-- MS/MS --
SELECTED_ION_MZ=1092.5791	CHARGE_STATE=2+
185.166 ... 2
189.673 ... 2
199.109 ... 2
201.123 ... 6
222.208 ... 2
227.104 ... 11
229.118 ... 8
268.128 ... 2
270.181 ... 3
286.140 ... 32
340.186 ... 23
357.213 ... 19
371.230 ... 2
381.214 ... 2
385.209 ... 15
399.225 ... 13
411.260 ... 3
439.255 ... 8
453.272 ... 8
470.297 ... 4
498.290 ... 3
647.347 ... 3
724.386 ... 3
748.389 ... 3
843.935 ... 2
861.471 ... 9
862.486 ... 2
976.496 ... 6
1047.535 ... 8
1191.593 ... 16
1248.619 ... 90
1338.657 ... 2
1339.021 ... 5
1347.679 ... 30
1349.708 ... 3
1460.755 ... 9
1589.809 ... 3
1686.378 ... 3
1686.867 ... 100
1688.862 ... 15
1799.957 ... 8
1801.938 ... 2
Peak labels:
  647.347 y6
  748.389 y7
  861.471 y8
  976.496 y9
  1047.535 y10
  1191.593 y12
  1248.619 y13
  1347.679 y14
  1460.755 y15
  1589.809 y16
  1686.867 y17
  843.935 y17++
  1799.957 y18
  229.118 b2
  286.140 b3
  385.209 b4
  498.290 b5
  724.386 b7
  268.128 b3-H2O
  201.123 a2
  357.213 a4
  470.297 a5
  199.109 internal PE-CO
  227.104 internal PE
  270.181 internal GVL
  340.186 internal LPE
  399.225 internal EGVL
  439.255 internal VLPE
  453.272 internal LPEL
First choice: VEGVLPELVGGSADLTGSNLTR, probability 99%
Mods: none
Monoisotopic mass: 2183.1434 Da
Protein match: Transketolase (BJF96_g2608, A0A2J8FS45)
Position in protein: 369-390
Observed mass: 2183.144 Da
Order taken from the database: V1-E2, G11-S12, G17-R22

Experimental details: Origin (species): Verticillium dahliae JR2. Digestion protease: trypsin. The experiment used Q Exactive HF as its mass spectrometer. Peaks come from MaxQuant's processed lists, in which most multiply charged fragments are given as 1+.